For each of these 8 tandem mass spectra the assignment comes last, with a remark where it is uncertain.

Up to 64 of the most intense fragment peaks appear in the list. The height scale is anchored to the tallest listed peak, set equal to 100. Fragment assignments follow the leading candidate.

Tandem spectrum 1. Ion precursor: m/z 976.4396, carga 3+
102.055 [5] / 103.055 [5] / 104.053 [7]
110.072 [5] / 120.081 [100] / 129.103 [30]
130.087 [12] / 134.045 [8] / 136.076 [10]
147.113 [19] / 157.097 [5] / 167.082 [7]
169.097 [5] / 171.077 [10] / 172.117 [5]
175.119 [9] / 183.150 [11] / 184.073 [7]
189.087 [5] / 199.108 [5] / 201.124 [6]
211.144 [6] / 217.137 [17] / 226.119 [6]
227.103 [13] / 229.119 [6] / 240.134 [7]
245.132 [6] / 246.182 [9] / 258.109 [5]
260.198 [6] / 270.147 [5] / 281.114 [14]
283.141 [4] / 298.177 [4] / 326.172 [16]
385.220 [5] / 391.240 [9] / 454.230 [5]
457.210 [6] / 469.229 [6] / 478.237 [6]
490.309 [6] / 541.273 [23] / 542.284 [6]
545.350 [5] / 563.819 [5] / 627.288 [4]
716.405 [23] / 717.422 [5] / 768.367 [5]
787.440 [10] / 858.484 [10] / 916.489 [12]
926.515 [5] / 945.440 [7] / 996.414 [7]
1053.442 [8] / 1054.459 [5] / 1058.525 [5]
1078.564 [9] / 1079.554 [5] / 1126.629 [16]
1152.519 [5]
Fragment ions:
- y1, 147.11
- y2, 260.20
- y3, 391.24
- y4, 490.31
- y6, 716.41
- y7, 787.44
- y8, 858.48
- y10, 1078.56
- b2, 245.13
- b8, 945.44
- b9, 1058.53
- b14²⁺, 768.37
- y1-H2O, 129.10
- y1-NH3, 130.09
- y7-H2O²⁺, 385.22
- a2, 217.14
- int. AP, 169.10
- int. PE-CO, 199.11
- int. LD-CO, 201.12
- int. PE, 227.10
- int. LD, 229.12
- int. AAP, 240.13
- int. PEV, 326.17
- Imm-E, 102.06
- Imm-M, 104.05
- Imm-F, 120.08
- Imm-Y, 136.08
Leading candidate: MLDNKDEVLTTM[+15.9949]AGS[+79.9663]FGYAAPEVMLK (medium, 65%); else MLDNKDEVLTT[+79.9663]M[+15.9949]AGSFGYAAPEVMLK (very low, 10%); else MLDNKDEVLT[+79.9663]TM[+15.9949]AGSFGYAAPEVMLK (very low, 10%)
The peaks do not settle the modification site.

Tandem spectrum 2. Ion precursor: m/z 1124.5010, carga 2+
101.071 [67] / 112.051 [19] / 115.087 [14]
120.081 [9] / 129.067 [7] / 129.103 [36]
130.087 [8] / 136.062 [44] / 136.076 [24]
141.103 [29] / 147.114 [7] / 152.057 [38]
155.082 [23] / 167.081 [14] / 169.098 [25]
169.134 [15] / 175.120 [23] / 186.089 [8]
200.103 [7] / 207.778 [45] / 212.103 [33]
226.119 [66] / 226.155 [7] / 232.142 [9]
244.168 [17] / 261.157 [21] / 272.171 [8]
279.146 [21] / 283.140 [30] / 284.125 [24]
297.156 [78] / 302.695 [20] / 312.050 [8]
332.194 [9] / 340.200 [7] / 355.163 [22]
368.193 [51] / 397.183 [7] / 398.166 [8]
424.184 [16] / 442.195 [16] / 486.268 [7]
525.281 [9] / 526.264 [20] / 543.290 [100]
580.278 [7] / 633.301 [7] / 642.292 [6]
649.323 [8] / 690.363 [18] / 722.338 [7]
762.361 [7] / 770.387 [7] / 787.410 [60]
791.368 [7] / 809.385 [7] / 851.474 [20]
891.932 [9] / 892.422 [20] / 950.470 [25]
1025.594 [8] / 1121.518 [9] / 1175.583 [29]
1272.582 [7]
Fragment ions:
- y1, 147.11
- y2, 261.16
- y3, 332.19
- y5, 543.29
- y6, 690.36
- y7, 787.41
- y8, 950.47
- y11, 1175.58
- b2, 169.10
- b3, 297.16
- b4, 368.19
- b8, 722.34
- b9, 809.39
- y1-H2O, 129.10
- y1-NH3, 130.09
- y5-NH3, 526.26
- y7-NH3, 770.39
- y18-H3PO4²⁺, 891.93
- b3-H2O, 279.15
- b7-H2O, 633.30
- b9-H2O, 791.37
- a2, 141.10
- a4, 340.20
- int. GA, 129.07
- int. PG, 155.08
- int. NA, 186.09
- int. QA, 200.10
- int. PN, 212.10
- int. PQ, 226.12
- int. PNA, 283.14
- int. PGE, 284.13
- int. APGE, 355.16
- int. PNAN, 397.18
- int. PGEAS, 442.20
- int. PQAPGE, 580.28
- Imm-Q, 101.07
- Imm-F, 120.08
- Imm-Y, 136.08
Leading candidate: APQAPGEASPS[+79.9663]PGAYPFPNANK (medium, 70%); else APQAPGEAS[+79.9663]PSPGAYPFPNANK (very low, 20%)
The peaks do not settle the modification site.

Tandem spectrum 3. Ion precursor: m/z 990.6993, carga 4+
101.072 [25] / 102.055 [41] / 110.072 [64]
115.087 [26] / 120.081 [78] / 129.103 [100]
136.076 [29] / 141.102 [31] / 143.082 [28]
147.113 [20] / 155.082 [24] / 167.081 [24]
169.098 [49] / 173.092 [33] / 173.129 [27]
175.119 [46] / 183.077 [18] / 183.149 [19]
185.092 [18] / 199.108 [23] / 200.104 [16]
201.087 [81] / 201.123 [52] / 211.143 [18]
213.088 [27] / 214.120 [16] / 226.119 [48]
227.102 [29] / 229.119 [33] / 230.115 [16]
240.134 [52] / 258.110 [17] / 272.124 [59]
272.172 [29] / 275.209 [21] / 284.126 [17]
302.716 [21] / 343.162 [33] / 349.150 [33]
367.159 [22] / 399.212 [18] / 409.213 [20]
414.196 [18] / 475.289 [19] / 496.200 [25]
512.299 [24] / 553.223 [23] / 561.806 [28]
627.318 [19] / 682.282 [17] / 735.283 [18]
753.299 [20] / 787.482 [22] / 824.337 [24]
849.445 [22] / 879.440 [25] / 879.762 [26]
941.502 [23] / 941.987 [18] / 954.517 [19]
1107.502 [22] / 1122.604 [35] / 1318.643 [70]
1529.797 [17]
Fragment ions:
- y1, 147.11
- y2, 275.21
- y4, 475.29
- y7, 787.48
- y13, 1529.80
- y22²⁺, 1318.64
- y22³⁺, 879.44
- b2, 201.09
- y1-H2O, 129.10
- b2-H2O, 183.08
- b3-H3PO4, 284.13
- a1, 102.06
- a2, 173.09
- int. AAA, 214.12
- int. GEA, 258.11
- int. EAA, 272.12
- int. EAAA, 343.16
- Imm-Q, 101.07
- Imm-H, 110.07
- Imm-Y, 136.08
Leading candidate: EAT[+79.9663]TEGEAAAEAIPEEEEEKHVSYSEYLAQLAEKK (low, 40%); else EATT[+79.9663]EGEAAAEAIPEEEEEKHVSYSEYLAQLAEKK (very low, 20%)
The peaks do not settle the modification site.

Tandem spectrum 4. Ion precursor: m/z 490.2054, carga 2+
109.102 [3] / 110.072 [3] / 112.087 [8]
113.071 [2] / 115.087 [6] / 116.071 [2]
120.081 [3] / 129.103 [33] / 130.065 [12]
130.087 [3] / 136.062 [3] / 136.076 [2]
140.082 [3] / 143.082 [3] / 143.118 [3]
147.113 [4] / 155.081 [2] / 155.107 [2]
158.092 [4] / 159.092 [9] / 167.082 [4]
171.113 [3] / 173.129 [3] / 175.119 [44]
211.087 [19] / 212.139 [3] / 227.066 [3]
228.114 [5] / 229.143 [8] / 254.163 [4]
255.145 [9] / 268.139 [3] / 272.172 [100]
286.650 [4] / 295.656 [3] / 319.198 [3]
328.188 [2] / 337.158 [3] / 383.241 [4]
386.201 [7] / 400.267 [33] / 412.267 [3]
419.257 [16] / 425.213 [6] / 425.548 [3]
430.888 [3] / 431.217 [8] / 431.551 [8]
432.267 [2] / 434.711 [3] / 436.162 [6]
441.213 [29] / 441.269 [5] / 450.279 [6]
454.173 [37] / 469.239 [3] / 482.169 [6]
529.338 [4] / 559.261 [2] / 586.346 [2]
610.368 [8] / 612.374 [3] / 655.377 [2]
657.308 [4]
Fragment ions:
- y1, 175.12
- y2, 272.17
- y3, 400.27
- y4, 586.35
- b2, 227.07
- y1-NH3, 158.09
- y2-H2O, 254.16
- y2-NH3, 255.15
- y3-NH3, 383.24
- y5-H3PO4²⁺, 328.19
- b4-H3PO4, 482.17
- precursor-H3PO4²⁺, 441.21
- Imm-R-NH3, 112.09
- Imm-W, 159.09
Leading candidate: [-17.0265]-QDS[+79.9663]WKPR (high, 99%)

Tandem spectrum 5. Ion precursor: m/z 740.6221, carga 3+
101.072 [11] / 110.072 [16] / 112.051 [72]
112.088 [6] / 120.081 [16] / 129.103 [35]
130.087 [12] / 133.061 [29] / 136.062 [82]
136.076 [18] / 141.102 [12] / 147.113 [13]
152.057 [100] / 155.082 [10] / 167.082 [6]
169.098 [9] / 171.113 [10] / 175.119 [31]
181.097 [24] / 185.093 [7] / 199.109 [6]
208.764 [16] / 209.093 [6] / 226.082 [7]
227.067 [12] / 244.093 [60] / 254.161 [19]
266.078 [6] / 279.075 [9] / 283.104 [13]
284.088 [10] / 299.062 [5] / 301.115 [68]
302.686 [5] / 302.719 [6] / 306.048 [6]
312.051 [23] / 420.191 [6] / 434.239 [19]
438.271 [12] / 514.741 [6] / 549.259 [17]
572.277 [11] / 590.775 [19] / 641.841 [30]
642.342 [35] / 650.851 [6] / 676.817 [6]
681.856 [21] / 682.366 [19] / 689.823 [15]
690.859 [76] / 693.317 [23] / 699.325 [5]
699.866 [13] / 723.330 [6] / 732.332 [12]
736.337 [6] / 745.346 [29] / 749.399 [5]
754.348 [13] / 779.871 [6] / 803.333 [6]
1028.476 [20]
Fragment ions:
- y1, 175.12
- y4, 434.24
- y5, 549.26
- y7, 693.32
- y10, 1028.48
- y10²⁺, 514.74
- b2, 244.09
- b3, 301.12
- b2-H2O, 226.08
- b2-NH3, 227.07
- b3-H2O, 283.10
- b3-NH3, 284.09
- Imm-Q, 101.07
- Imm-H, 110.07
- Imm-R-NH3, 112.09
- Imm-F, 120.08
Leading candidate: DQGFPT[+79.9663]PTTS[+79.9663]PTHGSDTSAR (low, 45%); else DQGFPT[+79.9663]PT[+79.9663]TSPTHGSDTSAR (very low, 15%); else DQGFPTPTT[+79.9663]S[+79.9663]PTHGSDTSAR (very low, 10%); else DQGFPTPT[+79.9663]TS[+79.9663]PTHGSDTSAR (very low, 10%)
The peaks do not settle the modification site.

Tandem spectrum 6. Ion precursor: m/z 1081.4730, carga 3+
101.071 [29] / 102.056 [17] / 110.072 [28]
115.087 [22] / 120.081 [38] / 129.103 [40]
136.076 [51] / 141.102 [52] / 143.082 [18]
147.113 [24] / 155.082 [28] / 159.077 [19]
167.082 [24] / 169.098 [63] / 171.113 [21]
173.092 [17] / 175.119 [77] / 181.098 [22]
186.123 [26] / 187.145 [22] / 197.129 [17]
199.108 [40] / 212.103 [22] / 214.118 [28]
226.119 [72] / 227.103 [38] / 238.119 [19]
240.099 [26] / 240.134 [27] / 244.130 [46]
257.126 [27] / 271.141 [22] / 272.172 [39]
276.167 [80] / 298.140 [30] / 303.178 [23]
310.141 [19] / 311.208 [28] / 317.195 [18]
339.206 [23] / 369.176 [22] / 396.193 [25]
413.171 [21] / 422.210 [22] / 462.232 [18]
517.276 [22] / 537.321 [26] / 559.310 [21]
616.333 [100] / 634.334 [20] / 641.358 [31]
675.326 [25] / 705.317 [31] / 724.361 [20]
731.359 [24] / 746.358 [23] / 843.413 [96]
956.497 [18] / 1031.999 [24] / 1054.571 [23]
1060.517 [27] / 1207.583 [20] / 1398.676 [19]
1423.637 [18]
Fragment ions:
- y1, 147.11
- y5, 559.31
- y6, 616.33
- y7, 731.36
- y10, 1060.52
- y11, 1207.58
- b2, 169.10
- b3, 240.13
- b4, 339.21
- b7, 634.33
- y1-H2O, 129.10
- b15-H3PO4²⁺, 746.36
- a2, 141.10
- a4, 311.21
- Imm-Q, 101.07
- Imm-E, 102.06
- Imm-H, 110.07
- Imm-F, 120.08
- Imm-Y, 136.08
Leading candidate: APAVSHATNQNYAS[+79.9663]PTESEFSELDGPESVK (low, 50%); else APAVSHAT[+79.9663]NQNYASPTESEFSELDGPESVK (very low, 20%); else APAVSHATNQNY[+79.9663]ASPTESEFSELDGPESVK (very low, 15%)
The peaks do not settle the modification site.

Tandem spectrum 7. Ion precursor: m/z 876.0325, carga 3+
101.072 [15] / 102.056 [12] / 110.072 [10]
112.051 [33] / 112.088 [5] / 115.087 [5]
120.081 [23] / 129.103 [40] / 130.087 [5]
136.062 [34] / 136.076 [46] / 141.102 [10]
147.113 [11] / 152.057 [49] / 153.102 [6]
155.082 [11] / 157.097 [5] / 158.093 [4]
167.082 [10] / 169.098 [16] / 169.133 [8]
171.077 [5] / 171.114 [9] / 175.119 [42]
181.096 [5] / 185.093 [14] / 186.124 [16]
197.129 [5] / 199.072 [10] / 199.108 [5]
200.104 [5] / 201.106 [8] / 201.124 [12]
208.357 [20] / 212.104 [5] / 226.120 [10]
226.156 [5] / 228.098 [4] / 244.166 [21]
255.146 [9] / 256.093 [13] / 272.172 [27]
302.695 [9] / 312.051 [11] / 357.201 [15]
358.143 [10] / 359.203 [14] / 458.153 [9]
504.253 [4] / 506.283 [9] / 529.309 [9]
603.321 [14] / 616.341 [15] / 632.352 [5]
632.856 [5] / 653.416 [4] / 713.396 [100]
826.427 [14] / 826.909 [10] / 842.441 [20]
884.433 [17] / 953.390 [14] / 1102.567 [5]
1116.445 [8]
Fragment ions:
- y1, 175.12
- y2, 272.17
- y3, 359.20
- y5, 529.31
- y6, 616.34
- y7, 713.40
- y7²⁺, 357.20
- y8, 842.44
- b2, 186.12
- b9, 953.39
- b10, 1116.45
- y1-NH3, 158.09
- b2-NH3, 169.10
- b3-H2O, 255.15
- Imm-E, 102.06
- Imm-R-NH3, 112.09
- Imm-Y, 136.08
Leading candidate: KGSEYDGSEYGSES[+79.9663]DLEPSGLSPR (medium, 65%); else KGSEYDGSEYGS[+79.9663]ESDLEPSGLSPR (very low, 25%)
The peaks do not settle the modification site.

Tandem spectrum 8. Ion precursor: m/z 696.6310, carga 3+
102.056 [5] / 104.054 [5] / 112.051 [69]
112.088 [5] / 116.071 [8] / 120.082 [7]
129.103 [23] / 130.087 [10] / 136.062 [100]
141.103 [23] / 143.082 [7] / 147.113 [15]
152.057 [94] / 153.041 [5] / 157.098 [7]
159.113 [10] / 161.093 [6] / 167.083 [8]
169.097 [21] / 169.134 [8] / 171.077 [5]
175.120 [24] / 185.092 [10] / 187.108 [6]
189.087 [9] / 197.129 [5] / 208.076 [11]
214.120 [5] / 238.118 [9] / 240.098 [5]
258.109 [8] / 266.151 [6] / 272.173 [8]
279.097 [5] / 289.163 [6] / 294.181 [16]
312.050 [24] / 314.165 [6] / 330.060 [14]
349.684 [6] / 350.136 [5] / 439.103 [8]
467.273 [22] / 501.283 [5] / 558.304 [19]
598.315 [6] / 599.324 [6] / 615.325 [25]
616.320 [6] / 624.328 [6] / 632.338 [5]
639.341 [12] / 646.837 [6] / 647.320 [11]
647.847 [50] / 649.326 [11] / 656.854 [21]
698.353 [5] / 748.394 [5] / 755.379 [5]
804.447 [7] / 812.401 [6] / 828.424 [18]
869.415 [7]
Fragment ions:
- y1, 175.12
- y2, 289.16
- y5, 558.30
- b2, 189.09
- y6-H3PO4²⁺, 314.17
- y7-H3PO4, 698.35
- y7-H3PO4²⁺, 349.68
- y8-H3PO4, 755.38
- y9-H3PO4, 812.40
- y10-H3PO4, 869.42
- b2-H2O, 171.08
- b3-H2O, 258.11
- a2, 161.09
- Imm-M, 104.05
- Imm-R-NH3, 112.09
Leading candidate: STSSMNVSVNNGGGAS[+79.9663]PTANR (fairly high, 90%)

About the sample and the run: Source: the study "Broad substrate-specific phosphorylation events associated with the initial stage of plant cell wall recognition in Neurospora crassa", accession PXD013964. The sample comes from Neurospora crassa. Protein digestion was performed with trypsin. What were the spectra measured on? Q Exactive.